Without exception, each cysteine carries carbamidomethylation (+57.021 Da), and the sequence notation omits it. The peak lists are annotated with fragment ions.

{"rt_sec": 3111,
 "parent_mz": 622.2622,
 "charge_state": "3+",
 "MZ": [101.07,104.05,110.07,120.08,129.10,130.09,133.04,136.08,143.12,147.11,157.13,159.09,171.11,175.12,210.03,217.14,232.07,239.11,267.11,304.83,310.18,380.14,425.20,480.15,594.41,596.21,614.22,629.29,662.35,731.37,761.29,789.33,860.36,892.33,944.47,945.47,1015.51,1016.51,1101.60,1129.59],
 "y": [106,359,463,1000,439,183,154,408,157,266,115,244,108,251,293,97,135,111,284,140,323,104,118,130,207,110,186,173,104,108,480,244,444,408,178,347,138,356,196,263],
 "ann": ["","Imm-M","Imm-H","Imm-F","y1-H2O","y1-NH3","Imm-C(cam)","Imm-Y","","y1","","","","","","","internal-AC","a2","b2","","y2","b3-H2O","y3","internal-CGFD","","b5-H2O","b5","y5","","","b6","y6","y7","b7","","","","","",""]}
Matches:
* HEMSEFMIACGFDYK, confident
Modified residues: only the fixed ones; Formula: C82H117N19O25S3; Theoretical neutral mass: 1863.7630 Da; Share of listed intensity explained: 66%; Bond coverage: 10 of 14; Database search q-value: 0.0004; From protein: Argininosuccinate synthase (argG, Q8X9M0); Residues: 170-184; Taxon: Escherichia coli; Precursor neutral mass: 1863.765 Da; Residues the ladder does not order: H1-E2, M3-E5, G11-F12

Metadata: Sample from Escherichia coli. Recorded for this sample: strain: K-12 BW25113; material: cell lysate (soluble high molecular weight proteome); treatment: crosslinked with disuccinimidyl suberate; extract: SEC fractions pooled, SCX and hSAX fractionation; fraction: SCX 18, hSAX 10. Digested with trypsin. Mass spectrometer: Q Exactive.